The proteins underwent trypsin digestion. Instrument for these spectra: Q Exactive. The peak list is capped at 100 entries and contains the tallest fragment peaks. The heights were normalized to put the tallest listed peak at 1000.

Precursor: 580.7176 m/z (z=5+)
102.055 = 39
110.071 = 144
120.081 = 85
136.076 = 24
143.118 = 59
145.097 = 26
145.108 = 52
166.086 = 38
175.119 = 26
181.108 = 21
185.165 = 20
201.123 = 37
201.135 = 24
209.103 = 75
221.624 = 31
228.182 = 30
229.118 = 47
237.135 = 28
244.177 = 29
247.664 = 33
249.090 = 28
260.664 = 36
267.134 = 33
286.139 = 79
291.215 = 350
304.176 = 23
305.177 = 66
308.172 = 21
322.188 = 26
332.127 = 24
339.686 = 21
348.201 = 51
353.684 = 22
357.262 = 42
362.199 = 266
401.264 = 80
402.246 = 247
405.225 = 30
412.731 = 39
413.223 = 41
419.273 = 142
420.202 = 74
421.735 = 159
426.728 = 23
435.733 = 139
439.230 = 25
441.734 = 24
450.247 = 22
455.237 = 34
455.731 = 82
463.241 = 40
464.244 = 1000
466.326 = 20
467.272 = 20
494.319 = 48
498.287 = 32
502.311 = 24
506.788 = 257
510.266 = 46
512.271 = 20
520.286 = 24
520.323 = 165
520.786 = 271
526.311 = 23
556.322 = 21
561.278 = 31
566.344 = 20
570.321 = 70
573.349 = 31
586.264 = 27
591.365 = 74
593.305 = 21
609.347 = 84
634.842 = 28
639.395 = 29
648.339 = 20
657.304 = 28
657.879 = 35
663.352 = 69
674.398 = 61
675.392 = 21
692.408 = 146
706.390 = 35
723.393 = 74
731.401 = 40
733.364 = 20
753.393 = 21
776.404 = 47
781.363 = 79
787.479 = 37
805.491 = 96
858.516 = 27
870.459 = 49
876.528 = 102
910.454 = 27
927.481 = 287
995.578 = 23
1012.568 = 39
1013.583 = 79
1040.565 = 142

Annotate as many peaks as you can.
y1 +K[iTRAQ4plex] at 291.215, y2 +Q at 419.273, y3 +T at 520.323, y3²⁺ at 260.664, y5 +TA at 692.408, y6 +I at 805.491, y7 +A at 876.528, y8 +H at 1013.583, y11²⁺ +TTV at 657.879, y12²⁺ +M[Oxidation] at 731.401, b1 +[iTRAQ4plex]-V at 244.177, b2 +I at 357.262, b3 +H at 494.319, b3²⁺ at 247.664, b4 +D at 609.347, b4²⁺ at 305.177, b5 +N at 723.393, b5²⁺ at 362.199, b6 +F at 870.459, b6²⁺ at 435.733, b7 +G at 927.481, b7²⁺ at 464.244, b8 +I at 1040.565, b8²⁺ at 520.786, b9²⁺ +V at 570.321, b10²⁺ +E at 634.842, b11²⁺ +G at 663.352, y2-H2O at 401.264, y2-NH3 at 402.246, y3-H2O at 502.311, y4-H2O at 573.349, y5-H2O at 674.398, y6-H2O at 787.479, y7-H2O at 858.516, y8-H2O at 995.578, y8-H2O²⁺ at 498.287, b5-NH3²⁺ at 353.684, b6-H2O²⁺ at 426.728, b7-NH3 at 910.454, b7-H2O²⁺ at 455.237, b7-NH3²⁺ at 455.731, b8-NH3²⁺ at 512.271, a3 at 466.326, a8 at 1012.568, HA-CO internal at 181.108, TV internal at 201.123, HA internal at 209.103, VE internal at 229.118, VH internal at 237.135, M[Oxidation]T internal at 249.090, VEG internal at 286.139, VHA internal at 308.172, HAI internal at 322.188, TTVH internal at 439.230, E immonium at 102.055, H immonium at 110.071, F immonium at 120.081, intact tag at 145.108

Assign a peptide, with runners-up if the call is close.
{"[iTRAQ4plex]-VIHDNFGIVEGLM[Oxidation]TTVHAITATQK[iTRAQ4plex]": "99%"}

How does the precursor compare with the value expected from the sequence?
The calculated value is m/z 580.7176, and the resulting error is 0.0 ppm.

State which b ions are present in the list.
b1, b2, b3, b4, b5, b6, b7, b8, b9, b10 and b11.